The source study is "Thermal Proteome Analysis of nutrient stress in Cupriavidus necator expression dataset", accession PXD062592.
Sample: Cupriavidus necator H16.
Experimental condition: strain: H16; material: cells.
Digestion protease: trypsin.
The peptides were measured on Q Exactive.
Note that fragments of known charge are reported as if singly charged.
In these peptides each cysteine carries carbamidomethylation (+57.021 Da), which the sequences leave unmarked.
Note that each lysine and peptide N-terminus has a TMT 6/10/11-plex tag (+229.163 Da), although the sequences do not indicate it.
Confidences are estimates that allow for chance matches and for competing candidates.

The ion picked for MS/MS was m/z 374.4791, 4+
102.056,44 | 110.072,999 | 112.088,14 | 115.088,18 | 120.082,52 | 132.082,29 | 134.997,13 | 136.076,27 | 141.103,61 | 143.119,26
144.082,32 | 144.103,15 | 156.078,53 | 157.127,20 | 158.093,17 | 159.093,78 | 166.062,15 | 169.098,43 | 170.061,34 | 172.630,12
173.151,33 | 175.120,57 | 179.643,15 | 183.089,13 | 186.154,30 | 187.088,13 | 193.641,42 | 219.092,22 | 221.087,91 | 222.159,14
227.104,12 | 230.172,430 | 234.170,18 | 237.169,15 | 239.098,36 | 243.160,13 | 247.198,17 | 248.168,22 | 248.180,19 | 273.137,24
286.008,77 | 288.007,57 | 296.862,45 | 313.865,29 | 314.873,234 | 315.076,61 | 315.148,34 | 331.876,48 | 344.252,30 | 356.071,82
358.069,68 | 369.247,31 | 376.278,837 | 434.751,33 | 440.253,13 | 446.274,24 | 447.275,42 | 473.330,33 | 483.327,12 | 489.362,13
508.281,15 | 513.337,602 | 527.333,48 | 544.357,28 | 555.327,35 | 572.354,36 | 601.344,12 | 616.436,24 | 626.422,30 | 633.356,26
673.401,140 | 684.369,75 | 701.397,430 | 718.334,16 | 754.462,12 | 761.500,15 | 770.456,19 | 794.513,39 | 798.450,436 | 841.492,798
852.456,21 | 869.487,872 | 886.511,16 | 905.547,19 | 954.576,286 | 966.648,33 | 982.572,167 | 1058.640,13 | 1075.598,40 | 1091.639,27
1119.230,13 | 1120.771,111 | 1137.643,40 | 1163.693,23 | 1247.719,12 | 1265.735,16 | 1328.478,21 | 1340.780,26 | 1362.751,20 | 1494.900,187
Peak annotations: y1 +K 376.278, y2 +H 513.337, y3 +I 626.422, y5 +PA 794.513, y7++ +WE 555.327, b1++ +R 193.641, b2 +W 572.354, b3 +E 701.397, b4 +P 798.450, b5 +A 869.487, b6 +I 982.572, y6-H2O 905.547, b3-NH3 684.369, b5-NH3 852.456, a2 544.357, a3 673.401, a4 770.456, a5 841.492, a6 954.576, precursor 1494.900, int(PA-CO) 141.103, int(PA) 169.098, int(EP) 227.104, imm. E 102.056, imm. H 110.072, imm. R-NH3 112.088, imm. W 159.093, intact tag 230.172
Proposed peptides:
  RWEPAIHK: 99%
Modified residues: only the fixed ones
Molecular formula: C64[13C]8H113N17[15N]2O15
Calculated mass: 1493.8873 Da
From protein: Oligoribonuclease (orn, Q0K883)
Organism: Cupriavidus necator
Residues whose order the peaks leave open: none